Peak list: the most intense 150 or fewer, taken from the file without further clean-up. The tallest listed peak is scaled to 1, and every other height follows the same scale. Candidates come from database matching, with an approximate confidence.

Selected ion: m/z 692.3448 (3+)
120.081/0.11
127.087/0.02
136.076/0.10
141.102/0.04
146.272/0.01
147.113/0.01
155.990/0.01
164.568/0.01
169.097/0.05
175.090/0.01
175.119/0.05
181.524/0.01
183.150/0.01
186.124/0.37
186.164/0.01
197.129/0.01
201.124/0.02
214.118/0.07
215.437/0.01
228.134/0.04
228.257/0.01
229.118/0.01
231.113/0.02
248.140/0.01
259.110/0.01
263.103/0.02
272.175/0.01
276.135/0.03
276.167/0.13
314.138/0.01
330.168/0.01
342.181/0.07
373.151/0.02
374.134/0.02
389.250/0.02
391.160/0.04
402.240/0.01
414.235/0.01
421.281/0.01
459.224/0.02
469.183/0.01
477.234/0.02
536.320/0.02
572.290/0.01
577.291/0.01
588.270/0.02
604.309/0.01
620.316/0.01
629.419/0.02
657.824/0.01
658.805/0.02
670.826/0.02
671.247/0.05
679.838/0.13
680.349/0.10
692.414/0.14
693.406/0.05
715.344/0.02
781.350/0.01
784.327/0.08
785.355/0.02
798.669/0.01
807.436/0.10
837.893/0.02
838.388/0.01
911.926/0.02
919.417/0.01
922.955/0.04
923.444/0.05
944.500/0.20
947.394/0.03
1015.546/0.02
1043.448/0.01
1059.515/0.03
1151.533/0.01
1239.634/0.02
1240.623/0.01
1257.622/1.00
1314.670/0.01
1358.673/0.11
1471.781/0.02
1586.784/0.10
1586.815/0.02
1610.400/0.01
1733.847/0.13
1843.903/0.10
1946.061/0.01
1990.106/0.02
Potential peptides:
* NVQFDITPTDHN[+0.9840]GVFTIR (very likely, 95%)
Modified residues: deamidation on N12
Molecular formula: C92H139N25O30
Calculated mass: 2074.0120 Da
Error: +0.3 ppm
Intensity explained: 66%
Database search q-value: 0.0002
Source protein: Ras GTPase-activating-like protein IQGAP1 (LOC113496366, A0A7E5VSN3)
Position in protein: 1570-1587
Protein's organism: Trichoplusia ni
Stretches of unproven order: N1-V2, D5-I6, P8-T9, N12-V14, T16-I17
Ion assignments: 120.081 = imm. F, 175.119 = y1, 186.124 = a2, 201.124 = int. DI-CO, 214.118 = b2, 228.134 = int. VQ, 229.118 = int. DI, 248.140 = int. QF-CO, 263.103 = int. FD, 276.135 = int. QF, 314.138 = int. PTD, 330.168 = int. DIT, 342.181 = b3, 389.250 = y3, 391.160 = int. QFD, 477.234 = int. FDIT, 536.320 = y4, 620.316 = y11-H2O²⁺, 670.826 = y12-H2O²⁺, 679.838 = y12²⁺, 807.436 = y7, 922.955 = y16-NH3²⁺, 944.500 = y8, 1059.515 = y9, 1257.622 = y11, 1358.673 = y12, 1586.784 = y14, 1733.847 = y15, 1843.903 = y16-H2O

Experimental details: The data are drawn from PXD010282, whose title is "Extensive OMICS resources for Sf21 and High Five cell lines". Organisms in this study: Spodoptera frugiperda and Trichoplusia ni. Sample details: strain: High Five; material: cells; extract: tryptic peptides, high pH reversed-phase prefractionated; method: MaxQuant Andromeda peak list, HCD FTMS. Enzyme: trypsin. Processing: isotope clusters collapsed and converted to charge 1; other peaks left as measured.